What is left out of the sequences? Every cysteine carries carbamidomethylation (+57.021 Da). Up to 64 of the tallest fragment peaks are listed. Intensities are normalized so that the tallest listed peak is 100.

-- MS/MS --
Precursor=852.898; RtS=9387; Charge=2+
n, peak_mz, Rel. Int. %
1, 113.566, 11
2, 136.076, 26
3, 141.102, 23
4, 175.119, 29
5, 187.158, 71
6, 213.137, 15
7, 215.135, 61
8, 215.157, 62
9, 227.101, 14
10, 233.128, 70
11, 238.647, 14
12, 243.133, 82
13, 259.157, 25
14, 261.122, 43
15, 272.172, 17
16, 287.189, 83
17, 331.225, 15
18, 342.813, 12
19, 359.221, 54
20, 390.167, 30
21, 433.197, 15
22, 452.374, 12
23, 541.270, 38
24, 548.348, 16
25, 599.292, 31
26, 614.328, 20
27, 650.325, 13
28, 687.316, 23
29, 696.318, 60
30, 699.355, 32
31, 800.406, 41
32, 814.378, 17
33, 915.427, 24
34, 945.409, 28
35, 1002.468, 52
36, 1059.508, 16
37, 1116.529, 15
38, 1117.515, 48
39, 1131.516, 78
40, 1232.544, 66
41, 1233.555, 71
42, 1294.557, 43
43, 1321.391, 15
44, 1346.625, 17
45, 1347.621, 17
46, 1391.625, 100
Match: ELAPYESDWYYIR 99%
PTMs: none
Chemical formula: C81H109N17O24
Monoisotopic mass: 1703.7831 Da
Backbone bonds with an ion: 9 of 12
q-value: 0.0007
Species: Physcomitrium patens
Neutral mass: 1703.781 Da
Order not fixed by the main ion series: E1-L2, Y10-I12
Matched peaks:
- y10, 1391.625
- b2, 243.133
- y8, 1131.516
- a2, 215.135
- y10++, 696.318
- y7, 1002.468
- y9, 1294.557
- y5, 800.406
- int PYE, 390.167
- y1, 175.119
- Y immonium, 136.076
- y6, 915.427
- y10-H2O++, 687.316
- y4, 614.328

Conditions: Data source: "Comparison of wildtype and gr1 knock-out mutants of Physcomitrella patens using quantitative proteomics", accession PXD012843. The biological material was derived from Physcomitrium patens. Experimental condition: material: protonema; treatment: high light; time: 1 h; mixed genotypes: wild type background (plastid roGFP2 sensor line) and gr1 knockout. Proteolytic enzyme: trypsin. Fragment spectra were generated by HCD and measured on Q Exactive.